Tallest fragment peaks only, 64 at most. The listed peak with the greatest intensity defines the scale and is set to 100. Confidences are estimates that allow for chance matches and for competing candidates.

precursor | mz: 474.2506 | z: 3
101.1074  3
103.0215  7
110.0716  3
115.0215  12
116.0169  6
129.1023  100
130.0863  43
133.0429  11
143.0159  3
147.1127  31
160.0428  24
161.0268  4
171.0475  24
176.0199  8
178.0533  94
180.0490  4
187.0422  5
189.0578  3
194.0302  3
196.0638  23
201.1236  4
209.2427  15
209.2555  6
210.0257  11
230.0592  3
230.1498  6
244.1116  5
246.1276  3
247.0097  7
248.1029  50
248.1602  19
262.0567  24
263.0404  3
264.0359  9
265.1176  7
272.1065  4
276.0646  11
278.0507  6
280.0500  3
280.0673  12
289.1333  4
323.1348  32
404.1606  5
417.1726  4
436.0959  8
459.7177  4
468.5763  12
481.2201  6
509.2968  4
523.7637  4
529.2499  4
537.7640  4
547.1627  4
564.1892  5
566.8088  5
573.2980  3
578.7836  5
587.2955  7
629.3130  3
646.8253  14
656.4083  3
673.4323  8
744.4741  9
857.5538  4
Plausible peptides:
1. KC[Carbamidomethyl]DC[Carbamidomethyl]LAGRIVTK (almost certain, 99%)
Modifications: carbamidomethylation on C2 and carbamidomethylation on C4 | Chemical formula: C58H105N19O18S2 | Calculated monoisotopic mass: 1419.7326 Da | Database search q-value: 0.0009
Fragment annotation:
101.1074  3 "a1"
103.0215  7 "?"
110.0716  3 "?"
115.0215  12 "?"
116.0169  6 "?"
129.1023  100 "y1-H2O"
130.0863  43 "y1-NH3"
133.0429  11 "immonium C(cam)"
143.0159  3 "?"
147.1127  31 "y1"
160.0428  24 "?"
161.0268  4 "?"
171.0475  24 "?"
176.0199  8 "?"
178.0533  94 "?"
180.0490  4 "?"
187.0422  5 "?"
189.0578  3 "?"
194.0302  3 "?"
196.0638  23 "?"
201.1236  4 "?"
209.2427  15 "?"
209.2555  6 "?"
210.0257  11 "?"
230.0592  3 "?"
230.1498  6 "y2-H2O"
244.1116  5 "?"
246.1276  3 "?"
247.0097  7 "?"
248.1029  50 "?"
248.1602  19 "y2"
262.0567  24 "?"
263.0404  3 "?"
264.0359  9 "?"
265.1176  7 "?"
272.1065  4 "b2-NH3"
276.0646  11 "?"
278.0507  6 "?"
280.0500  3 "?"
280.0673  12 "?"
289.1333  4 "b2"
323.1348  32 "?"
404.1606  5 "b3"
417.1726  4 "?"
436.0959  8 "internal-C[Carbamidomethyl]DC[Carbamidomethyl]"
459.7177  4 "?"
468.5763  12 "precursor-NH3+++"
481.2201  6 "b8++"
509.2968  4 "y9++"
523.7637  4 "?"
529.2499  4 "b9-NH3++"
537.7640  4 "b9++"
547.1627  4 "b4-NH3"
564.1892  5 "b4"
566.8088  5 "y10++"
573.2980  3 "?"
578.7836  5 "b10-NH3++"
587.2955  7 "b10++"
629.3130  3 "b11-NH3++"
646.8253  14 "y11++"
656.4083  3 "y6-NH3"
673.4323  8 "y6"
744.4741  9 "y7"
857.5538  4 "y8"

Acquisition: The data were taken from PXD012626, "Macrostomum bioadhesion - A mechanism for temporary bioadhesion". Derived from Macrostomum lignano. Experimental condition: strain: DV1; material: adhesive footprints. The protein sample was treated with trypsin for digestion. Which instrument and fragmentation? Q Exactive and HCD.